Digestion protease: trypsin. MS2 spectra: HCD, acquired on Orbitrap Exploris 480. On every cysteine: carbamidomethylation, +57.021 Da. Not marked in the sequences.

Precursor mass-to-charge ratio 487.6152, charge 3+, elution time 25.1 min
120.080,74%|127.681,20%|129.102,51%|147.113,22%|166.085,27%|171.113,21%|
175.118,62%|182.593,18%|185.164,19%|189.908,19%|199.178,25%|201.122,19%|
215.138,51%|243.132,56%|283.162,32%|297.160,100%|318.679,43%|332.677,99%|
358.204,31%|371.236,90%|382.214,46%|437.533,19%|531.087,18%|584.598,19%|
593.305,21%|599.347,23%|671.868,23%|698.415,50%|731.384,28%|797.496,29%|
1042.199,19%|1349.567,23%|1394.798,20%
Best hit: GRLEHAVVLDPVR (99%)
Modifications: none
Chemical formula: C64H109N21O18
Precursor mass error: -1.5 ppm
Share of listed intensity explained: 53%
Backbone bonds with an ion: 6 of 12
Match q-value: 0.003
Neutral mass: 1459.824 Da
Residues the ladder does not order: G1-H5, L9-D10, P11-V12
Labelled peaks: y_1 175.118, y_3 371.236, y_5 599.347, y_6 698.415, y_7 797.496, b_5 593.305, b_5 2+ 297.160, b_6 2+ 332.677, b_7 2+ 382.214, internal AV 171.113, internal LE-CO 215.138, internal LE 243.132